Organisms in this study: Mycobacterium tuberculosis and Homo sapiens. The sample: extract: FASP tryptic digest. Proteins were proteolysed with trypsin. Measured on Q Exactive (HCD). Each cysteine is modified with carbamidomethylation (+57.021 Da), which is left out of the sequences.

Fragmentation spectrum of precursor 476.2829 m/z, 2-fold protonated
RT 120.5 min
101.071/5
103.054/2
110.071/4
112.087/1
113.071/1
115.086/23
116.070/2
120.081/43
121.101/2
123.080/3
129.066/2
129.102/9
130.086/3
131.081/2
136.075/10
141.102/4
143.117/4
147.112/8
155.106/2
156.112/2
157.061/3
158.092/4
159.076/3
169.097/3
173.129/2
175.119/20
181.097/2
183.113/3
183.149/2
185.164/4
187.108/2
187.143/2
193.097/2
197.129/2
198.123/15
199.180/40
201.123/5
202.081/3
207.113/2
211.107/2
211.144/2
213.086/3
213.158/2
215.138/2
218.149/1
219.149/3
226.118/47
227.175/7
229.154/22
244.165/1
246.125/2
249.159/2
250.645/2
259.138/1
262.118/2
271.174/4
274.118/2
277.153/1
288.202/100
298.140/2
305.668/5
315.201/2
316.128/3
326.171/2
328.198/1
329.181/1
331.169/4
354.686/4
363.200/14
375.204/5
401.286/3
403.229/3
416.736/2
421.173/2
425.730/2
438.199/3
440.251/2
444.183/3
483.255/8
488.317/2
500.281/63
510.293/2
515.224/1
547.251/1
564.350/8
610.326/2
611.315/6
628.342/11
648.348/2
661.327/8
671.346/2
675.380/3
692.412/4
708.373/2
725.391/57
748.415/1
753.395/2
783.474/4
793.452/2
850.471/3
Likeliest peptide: LLPQPDLR
Confidence in the match: 0.50
Lower-ranked matches: LIPQPDLR 0.50
The sequence fits with Ile and with Leu.
Interpreted peaks, taking the likeliest candidate: 175.119 y1, 288.202 y2, 403.229 y3, 500.281 y4, 250.645 y4^2+, 628.342 y5, 725.391 y6, 363.200 y6^2+, 227.175 b2, 158.092 y1-17, 271.174 y2-17, 483.255 y4-17, 610.326 y5-18, 611.315 y5-17, 305.668 y5-18^2+, 708.373 y6-17, 354.686 y6-17^2+, 199.180 a2, 183.149 internal LP-28, 198.123 internal PQ-28, 211.144 internal LP, 213.086 internal PD, 226.118 internal PQ, 326.171 internal PDL, 438.199 internal PQPD, 101.071 immonium Q, 112.087 immonium R-17